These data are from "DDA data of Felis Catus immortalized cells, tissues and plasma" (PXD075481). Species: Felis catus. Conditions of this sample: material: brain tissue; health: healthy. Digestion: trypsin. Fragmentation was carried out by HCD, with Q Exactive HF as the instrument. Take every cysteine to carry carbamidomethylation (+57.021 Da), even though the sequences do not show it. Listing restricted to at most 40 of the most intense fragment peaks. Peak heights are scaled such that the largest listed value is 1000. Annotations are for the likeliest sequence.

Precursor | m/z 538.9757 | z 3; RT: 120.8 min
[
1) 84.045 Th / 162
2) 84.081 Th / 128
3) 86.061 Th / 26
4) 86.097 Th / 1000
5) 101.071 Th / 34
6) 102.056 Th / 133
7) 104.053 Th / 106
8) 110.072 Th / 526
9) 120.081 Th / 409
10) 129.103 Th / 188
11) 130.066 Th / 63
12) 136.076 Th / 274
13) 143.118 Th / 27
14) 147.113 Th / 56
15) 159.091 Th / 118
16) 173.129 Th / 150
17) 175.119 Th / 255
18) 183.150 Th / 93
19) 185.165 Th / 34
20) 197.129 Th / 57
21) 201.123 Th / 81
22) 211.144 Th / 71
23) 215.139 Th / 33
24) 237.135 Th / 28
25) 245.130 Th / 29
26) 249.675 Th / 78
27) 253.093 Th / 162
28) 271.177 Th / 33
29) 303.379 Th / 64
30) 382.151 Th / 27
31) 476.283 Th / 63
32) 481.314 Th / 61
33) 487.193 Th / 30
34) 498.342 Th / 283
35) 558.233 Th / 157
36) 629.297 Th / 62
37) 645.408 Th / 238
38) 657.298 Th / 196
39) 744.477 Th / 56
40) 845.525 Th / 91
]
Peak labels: 175.119 [y1]; 498.342 [y4]; 249.675 [y4++]; 645.408 [y5]; 744.477 [y6]; 845.525 [y7]; 253.093 [b2]; 487.193 [b4]; 558.233 [b5]; 657.298 [b6]; 271.177 [y2-NH3]; 481.314 [y4-NH3]; 382.151 [b3-H2O]; 173.129 [int TV-CO]; 183.150 [int PI-CO]; 197.129 [int LT-H2O]; 201.123 [int TV]; 211.144 [int PI]; 215.139 [int LT]; 245.130 [int FP]; 86.097 [immonium L/I]; 110.072 [immonium H]; 120.081 [immonium F]
Peptide: HDFSAVLTVFPILR - confident, 99%
Mods: none
Monoisotopic mass: 1613.8930 Da
Explained intensity: 72%
Bond coverage: 9 of 13
Protein's organism: Felis catus
Neutral mass: 1613.905 Da
Order not fixed by the main ion series: H1-D2, F3-S4, P11-L13